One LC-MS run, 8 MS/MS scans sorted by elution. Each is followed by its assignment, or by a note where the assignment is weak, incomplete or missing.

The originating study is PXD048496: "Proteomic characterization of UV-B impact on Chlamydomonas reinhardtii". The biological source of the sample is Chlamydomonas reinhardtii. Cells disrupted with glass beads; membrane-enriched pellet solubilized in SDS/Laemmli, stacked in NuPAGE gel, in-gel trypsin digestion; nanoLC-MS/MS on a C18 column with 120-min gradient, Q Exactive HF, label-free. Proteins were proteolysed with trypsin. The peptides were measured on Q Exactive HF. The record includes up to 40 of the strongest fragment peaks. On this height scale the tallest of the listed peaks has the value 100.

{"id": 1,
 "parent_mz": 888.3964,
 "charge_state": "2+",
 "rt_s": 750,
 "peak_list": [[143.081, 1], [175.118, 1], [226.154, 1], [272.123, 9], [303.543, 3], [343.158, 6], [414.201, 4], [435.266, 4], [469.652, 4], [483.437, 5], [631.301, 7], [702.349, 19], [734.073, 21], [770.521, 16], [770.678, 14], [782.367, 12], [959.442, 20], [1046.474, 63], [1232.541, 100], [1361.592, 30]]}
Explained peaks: {"b2": 143.081, "y1": 175.118, "b3": 272.123, "b4": 343.158, "b5": 414.201, "y8": 702.349, "y11": 959.442, "y12": 1046.474, "y14": 1232.541, "y15": 1361.592}
Putative IDs:
  AAEAAEGESAADAAGAEGAR isolated at M+1 [very likely]
Chemical formula: C69H111N23O32
Protein's organism: Chlamydomonas reinhardtii

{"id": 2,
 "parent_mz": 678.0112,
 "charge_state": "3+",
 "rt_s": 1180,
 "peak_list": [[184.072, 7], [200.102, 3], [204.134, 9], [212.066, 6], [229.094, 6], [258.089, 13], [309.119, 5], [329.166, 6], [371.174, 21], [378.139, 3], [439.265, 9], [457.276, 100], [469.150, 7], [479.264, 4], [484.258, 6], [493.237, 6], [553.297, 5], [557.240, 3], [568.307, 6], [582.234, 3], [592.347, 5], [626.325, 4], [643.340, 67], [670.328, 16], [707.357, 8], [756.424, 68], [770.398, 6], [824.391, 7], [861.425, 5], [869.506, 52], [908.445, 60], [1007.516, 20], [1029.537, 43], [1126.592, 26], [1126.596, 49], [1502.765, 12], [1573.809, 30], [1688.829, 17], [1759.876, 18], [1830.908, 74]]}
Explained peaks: {"b2": 200.102, "y14": 1502.765, "y15": 1573.809, "y16": 1688.829, "y17": 1759.876, "y18": 1830.908}
Putative IDs:
  AQAADASAERPVC(+57.02)LVTGASR isolated at M+2 [long shot]

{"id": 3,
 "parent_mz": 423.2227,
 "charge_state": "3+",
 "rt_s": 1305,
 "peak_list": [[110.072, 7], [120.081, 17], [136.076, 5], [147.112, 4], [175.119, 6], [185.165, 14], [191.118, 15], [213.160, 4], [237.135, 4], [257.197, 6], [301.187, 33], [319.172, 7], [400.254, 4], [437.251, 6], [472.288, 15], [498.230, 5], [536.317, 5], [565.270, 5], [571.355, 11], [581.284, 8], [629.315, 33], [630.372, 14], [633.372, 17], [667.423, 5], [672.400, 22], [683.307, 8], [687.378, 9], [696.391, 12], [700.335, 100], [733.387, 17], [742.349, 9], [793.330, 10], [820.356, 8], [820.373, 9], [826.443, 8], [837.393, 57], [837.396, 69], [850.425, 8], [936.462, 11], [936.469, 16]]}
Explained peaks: {"H immonium": 110.072, "F immonium": 120.081, "y1": 175.119, "internal IV-CO": 185.165, "a2": 191.118, "internal IV": 213.160, "internal VH": 237.135, "y3": 319.172, "y7-NH3": 683.307, "y7": 700.335, "y8-NH3": 820.373, "y8": 837.396, "b8": 850.425, "y9": 936.462}
Putative IDs:
  AFIVHAD(-18.01)NVGSR [very likely]
Chemical formula: C56H86N18O16
Protein's organism: Chlamydomonas reinhardtii

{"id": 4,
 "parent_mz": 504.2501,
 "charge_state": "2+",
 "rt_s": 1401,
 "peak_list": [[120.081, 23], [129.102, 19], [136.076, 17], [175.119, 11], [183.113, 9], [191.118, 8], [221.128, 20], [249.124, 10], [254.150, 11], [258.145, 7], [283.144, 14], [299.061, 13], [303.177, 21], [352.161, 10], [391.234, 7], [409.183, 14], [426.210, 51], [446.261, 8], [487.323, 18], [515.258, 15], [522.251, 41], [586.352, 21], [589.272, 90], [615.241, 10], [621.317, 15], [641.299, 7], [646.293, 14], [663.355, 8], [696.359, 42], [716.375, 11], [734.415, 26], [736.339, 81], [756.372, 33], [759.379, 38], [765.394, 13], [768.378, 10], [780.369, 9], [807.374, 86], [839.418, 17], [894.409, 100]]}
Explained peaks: {"F immonium": 120.081, "Y immonium": 136.076, "y1": 175.119, "b2-H2O": 183.113, "b3-H2O": 254.150, "y3-NH3": 352.161, "y4-NH3": 409.183, "y4": 426.210, "y5": 589.272, "y6": 736.339, "y7": 807.374, "y8": 894.409}
Putative IDs:
  LSAFYGPD(-18.01)R [very likely]
Chemical formula: C47H66N12O13
Protein's organism: Chlamydomonas reinhardtii

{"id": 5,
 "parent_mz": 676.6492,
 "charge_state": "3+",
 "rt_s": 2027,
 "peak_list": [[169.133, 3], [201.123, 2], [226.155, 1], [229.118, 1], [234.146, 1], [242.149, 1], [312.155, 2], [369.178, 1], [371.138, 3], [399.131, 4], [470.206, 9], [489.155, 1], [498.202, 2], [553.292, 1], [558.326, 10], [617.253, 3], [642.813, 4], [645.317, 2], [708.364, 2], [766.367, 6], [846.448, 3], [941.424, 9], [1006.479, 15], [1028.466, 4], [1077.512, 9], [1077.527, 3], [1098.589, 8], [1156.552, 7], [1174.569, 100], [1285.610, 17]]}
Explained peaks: {"internal LS": 201.123, "internal KP": 226.155, "internal DL": 229.118, "y2": 234.146, "internal LQ": 242.149, "internal PVD": 312.155, "internal GPVD": 369.178, "a4": 371.138, "b4": 399.131, "a5": 470.206, "internal PAC(+57.02)C(+57.02)": 489.155, "b5": 498.202, "y5": 558.326, "internal PAC(+57.02)C(+57.02)K": 617.253, "y11-H2O++": 642.813, "y12++": 708.364, "y7": 846.448, "b17++": 941.424, "y8": 1006.479, "y9": 1077.512, "y10-H2O": 1156.552, "y10": 1174.569, "y11-NH3": 1285.610}
Putative IDs:
  C(+39.99)TGPVDLQPAC(+57.02)C(+57.02)KPNLSK [likely]

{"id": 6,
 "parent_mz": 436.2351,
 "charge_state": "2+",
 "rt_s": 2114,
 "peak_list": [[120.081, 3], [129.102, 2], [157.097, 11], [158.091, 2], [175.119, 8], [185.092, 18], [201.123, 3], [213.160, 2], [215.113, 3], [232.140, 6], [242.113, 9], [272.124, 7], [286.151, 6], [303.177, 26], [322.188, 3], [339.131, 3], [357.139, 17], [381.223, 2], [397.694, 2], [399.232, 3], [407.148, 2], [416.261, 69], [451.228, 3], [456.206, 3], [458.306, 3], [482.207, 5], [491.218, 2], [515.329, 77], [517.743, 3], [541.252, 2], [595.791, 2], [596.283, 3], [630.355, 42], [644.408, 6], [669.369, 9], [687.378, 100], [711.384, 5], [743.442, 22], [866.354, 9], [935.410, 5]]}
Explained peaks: {"a2": 157.097, "y1-NH3": 158.091, "y1": 175.119, "b2": 185.092, "internal VL": 213.160, "y2-NH3": 215.113, "y2": 232.140, "b3": 242.113, "internal VGD": 272.124, "y3-NH3": 286.151, "y3": 303.177, "b4-H2O": 339.131, "b4": 357.139, "y4-NH3": 399.232, "y4": 416.261, "b5": 456.206, "y5": 515.329, "y6": 630.355, "y7-H2O": 669.369, "y7": 687.378}
Putative IDs:
  (+27.99)-GVGDVLAGR [very likely]
Chemical formula: C36H62N12O13

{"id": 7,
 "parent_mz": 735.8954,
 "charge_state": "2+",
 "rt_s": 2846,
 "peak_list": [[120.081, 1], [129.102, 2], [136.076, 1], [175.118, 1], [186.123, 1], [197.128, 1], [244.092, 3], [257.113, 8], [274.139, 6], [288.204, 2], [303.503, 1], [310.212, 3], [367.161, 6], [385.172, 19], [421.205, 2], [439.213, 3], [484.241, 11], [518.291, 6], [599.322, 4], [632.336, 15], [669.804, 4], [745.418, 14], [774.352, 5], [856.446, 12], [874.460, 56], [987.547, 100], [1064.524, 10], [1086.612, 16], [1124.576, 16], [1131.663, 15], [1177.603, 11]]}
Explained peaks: {"y1-H2O": 129.102, "internal GK": 186.123, "internal DQ": 244.092, "b2": 257.113, "b3-H2O": 367.161, "b3": 385.172, "b4": 484.241, "y5": 518.291, "y11-NH3++": 599.322, "y6": 632.336, "y7": 745.418, "y8-H2O": 856.446, "y8": 874.460, "y9": 987.547, "y10": 1086.612}
Putative IDs:
  (+27.99)-LDQVIELNGGKEK [very likely]
Chemical formula: C63H107N17O23

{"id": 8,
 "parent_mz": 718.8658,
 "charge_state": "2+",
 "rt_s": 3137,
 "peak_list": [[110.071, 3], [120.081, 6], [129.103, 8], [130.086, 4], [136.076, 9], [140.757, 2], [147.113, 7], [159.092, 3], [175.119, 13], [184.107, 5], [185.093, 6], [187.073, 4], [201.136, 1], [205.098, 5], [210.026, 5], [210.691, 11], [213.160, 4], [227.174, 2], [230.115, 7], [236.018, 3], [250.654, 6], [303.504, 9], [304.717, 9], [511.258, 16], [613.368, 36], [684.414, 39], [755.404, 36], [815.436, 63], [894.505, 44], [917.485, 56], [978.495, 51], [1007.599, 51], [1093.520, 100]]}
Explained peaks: {"Y immonium": 136.076, "y1": 175.119, "internal VL": 213.160, "b3": 230.115, "y5": 613.368, "y6": 684.414, "y7": 815.436, "y8": 978.495, "y9": 1093.520}
Putative IDs:
  AGTLDYMAPEVLR isolated at M+1 [near certain]
Chemical formula: C63H102N16O20S